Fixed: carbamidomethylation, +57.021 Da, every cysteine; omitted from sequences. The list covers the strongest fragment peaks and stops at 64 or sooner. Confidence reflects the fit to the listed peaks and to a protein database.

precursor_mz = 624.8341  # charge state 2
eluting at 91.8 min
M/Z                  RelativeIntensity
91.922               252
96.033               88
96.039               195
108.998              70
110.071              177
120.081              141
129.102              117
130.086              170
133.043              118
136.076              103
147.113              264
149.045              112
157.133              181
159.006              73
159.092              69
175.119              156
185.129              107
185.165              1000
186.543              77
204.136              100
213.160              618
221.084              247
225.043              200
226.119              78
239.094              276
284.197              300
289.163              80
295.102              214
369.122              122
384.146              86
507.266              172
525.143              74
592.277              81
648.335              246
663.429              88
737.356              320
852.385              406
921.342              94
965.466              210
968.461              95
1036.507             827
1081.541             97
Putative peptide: LVALDTEFANR - 99%
PTMs: none; Chemical formula: C55H89N15O18; Mass error: +2.1 ppm; Intensity explained: 53%; Bond coverage: 7 of 10; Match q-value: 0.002
Fragment assignments: 185.165 [a2+] | 1036.507 [y9+] | 213.160 [b2+] | 852.385 [y7+] | 737.356 [y6+] | 284.197 [b3+] | 965.466 [y8+] | 157.133 [int. AL-CO] | 507.266 [y4+] | 175.119 [y1+] | 120.081 [imm(F)] | 185.129 [int. AL] | 289.163 [y2+]

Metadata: Proteins were subjected to digestion with trypsin. Data were collected with HCD fragmentation on Q Exactive.